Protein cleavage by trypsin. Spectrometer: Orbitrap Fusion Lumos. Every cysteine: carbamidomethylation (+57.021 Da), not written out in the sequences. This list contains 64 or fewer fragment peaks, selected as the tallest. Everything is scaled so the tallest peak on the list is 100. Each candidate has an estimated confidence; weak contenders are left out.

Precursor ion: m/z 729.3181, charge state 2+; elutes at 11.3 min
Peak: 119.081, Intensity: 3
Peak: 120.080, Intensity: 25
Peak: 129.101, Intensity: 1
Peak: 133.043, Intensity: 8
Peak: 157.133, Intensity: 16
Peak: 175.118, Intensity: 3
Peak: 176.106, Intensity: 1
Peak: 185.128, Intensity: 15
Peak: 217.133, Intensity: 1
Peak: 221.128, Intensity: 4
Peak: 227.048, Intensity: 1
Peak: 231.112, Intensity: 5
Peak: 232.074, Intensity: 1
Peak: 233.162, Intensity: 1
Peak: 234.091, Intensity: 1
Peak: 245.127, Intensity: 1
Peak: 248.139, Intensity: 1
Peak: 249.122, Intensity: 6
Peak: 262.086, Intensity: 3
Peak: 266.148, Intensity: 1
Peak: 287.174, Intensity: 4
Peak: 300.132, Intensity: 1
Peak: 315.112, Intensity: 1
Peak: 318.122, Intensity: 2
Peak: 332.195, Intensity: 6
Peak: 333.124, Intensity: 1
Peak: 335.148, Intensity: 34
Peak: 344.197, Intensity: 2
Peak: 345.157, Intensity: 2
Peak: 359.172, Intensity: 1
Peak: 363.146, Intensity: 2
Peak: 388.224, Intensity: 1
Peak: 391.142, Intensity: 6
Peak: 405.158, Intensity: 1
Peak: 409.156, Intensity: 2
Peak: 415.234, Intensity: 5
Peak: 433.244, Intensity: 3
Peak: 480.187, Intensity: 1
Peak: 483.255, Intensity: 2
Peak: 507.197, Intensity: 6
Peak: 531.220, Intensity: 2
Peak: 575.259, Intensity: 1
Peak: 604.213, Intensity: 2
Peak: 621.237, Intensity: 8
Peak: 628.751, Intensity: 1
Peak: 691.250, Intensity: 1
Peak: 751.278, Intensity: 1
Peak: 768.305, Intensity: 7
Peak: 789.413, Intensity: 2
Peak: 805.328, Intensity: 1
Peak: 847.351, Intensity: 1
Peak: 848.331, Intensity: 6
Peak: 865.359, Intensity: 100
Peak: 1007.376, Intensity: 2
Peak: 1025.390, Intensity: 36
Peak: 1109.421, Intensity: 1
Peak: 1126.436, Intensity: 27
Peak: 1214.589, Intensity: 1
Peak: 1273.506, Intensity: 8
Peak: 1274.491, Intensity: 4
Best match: ALFTCPFNGDCR, probability 0.99
PTMs: only the fixed ones
Formula: C62H92N18O19S2
Mass error: -0.8 ppm
Bond coverage: 9 of 11
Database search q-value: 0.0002
Peaks accounted for:
mz,ion
175.118,y1 +R
335.148,y2 +C
507.197,y4 +GD
621.237,y5 +N
768.305,y6 +F
865.359,y7 +P
1025.390,y8 +C
1126.436,y9 +T
1273.506,y10 +F
185.128,b2 +AL
332.195,b3 +F
433.244,b4 +T
318.122,y2-NH3
604.213,y5-NH3
751.278,y6-NH3
847.351,y7-H2O
848.331,y7-NH3
1007.376,y8-H2O
415.234,b4-H2O
575.259,b5-H2O
157.133,a2
217.133,int PF-CO
221.128,int FT-CO
231.112,int FT-H2O
234.091,int TC-CO
245.127,int PF
249.122,int FT
262.086,int TC
359.172,int PFN
391.142,int FTC-H2O
405.158,int CPF
409.156,int FTC
531.220,int PFNGD
691.250,int PFNGDC
120.080,immonium F
133.043,immonium C(cam)